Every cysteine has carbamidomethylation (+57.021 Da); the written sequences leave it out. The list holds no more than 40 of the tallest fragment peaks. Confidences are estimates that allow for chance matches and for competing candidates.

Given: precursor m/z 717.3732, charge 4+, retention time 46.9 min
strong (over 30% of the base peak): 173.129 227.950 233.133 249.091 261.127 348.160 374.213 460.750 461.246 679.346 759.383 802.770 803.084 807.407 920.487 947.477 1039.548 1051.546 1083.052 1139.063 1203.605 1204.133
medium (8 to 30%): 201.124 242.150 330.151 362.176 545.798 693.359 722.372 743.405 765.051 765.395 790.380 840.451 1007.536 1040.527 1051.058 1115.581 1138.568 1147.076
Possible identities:
#1 VTM[+15.9949]ILQSPSFREELEGLIQEQM[+15.9949]KK (0.90)
Calculated mass: 2865.4616 Da; Bond coverage: 11 of 23; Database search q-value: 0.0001; Neutral mass: 2865.464 Da; Residues the ladder does not order: V1-T2, P8-S9, F10-E15, G16-L17, E20-K24
Ions assigned: a2 173.129 | b2 201.124 | internal M[+15.9949]I-CO 233.133 | internal LQ 242.150 | internal TM[+15.9949] 249.091 | internal M[+15.9949]I 261.127 | b3-H2O 330.151 | b3 348.160 | internal TM[+15.9949]I 362.176 | internal M[+15.9949]IL 374.213 | y7(2+) 460.750 | b4 461.246 | y9(2+) 545.798 | y5 679.346 | y17(3+) 693.359 | y18(3+) 722.372 | y6-CH4SO 743.405 | b13-NH3(2+) 759.383 | y19(3+) 765.051 | y6-NH3 790.380 | y6 807.407 | y21(3+) 840.451 | y7 920.487 | y15(2+) 947.477 | y17-CH4SO(2+) 1007.536 | y17(2+) 1039.548 | y18-CH4SO(2+) 1051.058 | y18(2+) 1083.052 | y19-NH3(2+) 1138.568 | y19-NH3(2+) iso1 1139.063 | y19(2+) 1147.076 | y20(2+) 1203.605

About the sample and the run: Species listed for the study: Mus musculus and Heterocephalus glaber. Tissue homogenized in RIPA, SDS-PAGE, gel bands (22-65 kDa) excised, reduced, alkylated, trypsin digested, StageTip cleanup; nanoLC C18 on Orbitrap Exploris 480 with FAIMS (-40/-60 V), DDA top 12. Experimental condition: extract: in-gel tryptic digest. Cleaved with trypsin. Precursors were fragmented using HCD; instrument: Orbitrap Exploris 480.